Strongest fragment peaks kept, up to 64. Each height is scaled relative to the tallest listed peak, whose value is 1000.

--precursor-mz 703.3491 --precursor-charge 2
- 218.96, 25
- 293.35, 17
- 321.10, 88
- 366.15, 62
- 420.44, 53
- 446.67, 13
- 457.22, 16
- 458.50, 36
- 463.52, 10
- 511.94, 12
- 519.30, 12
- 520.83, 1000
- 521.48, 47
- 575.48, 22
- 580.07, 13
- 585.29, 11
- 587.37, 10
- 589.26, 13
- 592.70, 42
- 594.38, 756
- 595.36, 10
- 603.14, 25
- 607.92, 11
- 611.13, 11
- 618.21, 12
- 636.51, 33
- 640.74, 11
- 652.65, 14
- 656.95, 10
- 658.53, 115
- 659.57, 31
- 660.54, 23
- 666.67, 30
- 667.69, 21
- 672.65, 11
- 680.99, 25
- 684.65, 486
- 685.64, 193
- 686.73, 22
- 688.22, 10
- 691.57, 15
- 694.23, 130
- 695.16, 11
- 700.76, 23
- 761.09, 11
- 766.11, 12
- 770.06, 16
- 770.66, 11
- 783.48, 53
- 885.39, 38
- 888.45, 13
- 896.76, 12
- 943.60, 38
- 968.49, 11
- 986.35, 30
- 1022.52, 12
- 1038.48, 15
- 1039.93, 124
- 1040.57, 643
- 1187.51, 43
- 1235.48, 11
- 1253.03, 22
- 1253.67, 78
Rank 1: AFFPC[+57.0215]FDTPAVK[+6.0201]
Probability: 99%
PTMs: carbamidomethylation on C5 and a heavy SILAC label on K12
Chemical formula: C61[13C]6H94N14O17S
Share of listed intensity explained: 64%
Cleavages seen: 8 of 11
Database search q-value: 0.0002
Protein match: Aminopeptidase B (Rnpep, Q8VCT3)
Protein positions: 177-188
Taxon: Mus musculus
Observed mass: 1404.684 Da
Order not shown by the fragments: A1-F2, P9-V11
Fragment matches:
420.44,y4
521.48,y5
636.51,y6
783.48,y7
943.60,y8
1040.57,y9
520.83,y9^2
1187.51,y10
594.38,y10^2
218.96,b2
366.15,b3
885.39,b7
986.35,b8
1253.67,b11
694.23,prec-H2O^2

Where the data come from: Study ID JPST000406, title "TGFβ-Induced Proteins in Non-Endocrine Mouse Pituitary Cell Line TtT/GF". Species: Mus musculus. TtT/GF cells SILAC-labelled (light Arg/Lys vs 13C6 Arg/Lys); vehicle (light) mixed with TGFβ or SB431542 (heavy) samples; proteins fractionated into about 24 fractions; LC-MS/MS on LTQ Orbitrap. Experimental condition: strain: TtT/GF; material: cultured cells; silac mix: vehicle (light) and SB431542 TGFβ receptor I inhibitor (heavy); fraction: fraction 21. Proteolytic enzyme: trypsin. Recorded on LTQ Orbitrap. Low-resolution MS/MS; allow 0.5 m/z on fragment masses.